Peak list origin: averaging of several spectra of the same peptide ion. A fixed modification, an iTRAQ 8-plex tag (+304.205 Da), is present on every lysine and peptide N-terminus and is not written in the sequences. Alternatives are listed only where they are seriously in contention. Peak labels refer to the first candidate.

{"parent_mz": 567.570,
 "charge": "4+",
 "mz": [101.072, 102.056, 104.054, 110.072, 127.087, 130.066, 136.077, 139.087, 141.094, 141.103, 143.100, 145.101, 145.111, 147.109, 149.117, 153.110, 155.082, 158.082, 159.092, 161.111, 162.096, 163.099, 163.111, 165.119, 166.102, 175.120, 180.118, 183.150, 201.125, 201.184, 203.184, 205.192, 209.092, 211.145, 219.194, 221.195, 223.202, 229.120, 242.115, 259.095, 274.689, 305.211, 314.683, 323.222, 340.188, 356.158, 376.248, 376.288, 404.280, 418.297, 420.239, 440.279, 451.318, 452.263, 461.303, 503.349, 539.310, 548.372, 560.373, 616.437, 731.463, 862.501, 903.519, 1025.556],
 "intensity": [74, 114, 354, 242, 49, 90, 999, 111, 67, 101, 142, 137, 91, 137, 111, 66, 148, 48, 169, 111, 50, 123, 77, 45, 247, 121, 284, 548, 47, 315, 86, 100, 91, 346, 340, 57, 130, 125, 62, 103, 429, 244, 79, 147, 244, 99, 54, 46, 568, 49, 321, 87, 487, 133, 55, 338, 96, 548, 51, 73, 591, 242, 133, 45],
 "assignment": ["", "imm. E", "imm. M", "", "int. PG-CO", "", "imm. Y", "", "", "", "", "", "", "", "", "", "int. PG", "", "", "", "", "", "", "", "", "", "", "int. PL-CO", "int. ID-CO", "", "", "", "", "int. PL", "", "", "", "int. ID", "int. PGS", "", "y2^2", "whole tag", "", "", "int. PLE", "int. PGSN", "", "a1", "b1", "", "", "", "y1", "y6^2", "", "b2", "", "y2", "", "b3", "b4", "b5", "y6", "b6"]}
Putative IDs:
1. VVIDMYPLEPGSNPK: 0.99
Modified residues: only the fixed ones
Formula: C89[13C]14H167N23[15N]2O29S
Monoisotopic mass: 2266.2493 Da
Protein: Elongation factor G (fusA, P0A6M8)
Taxon: Escherichia coli

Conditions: The material is from Escherichia coli. The technique used to fragment the peptides was HCD.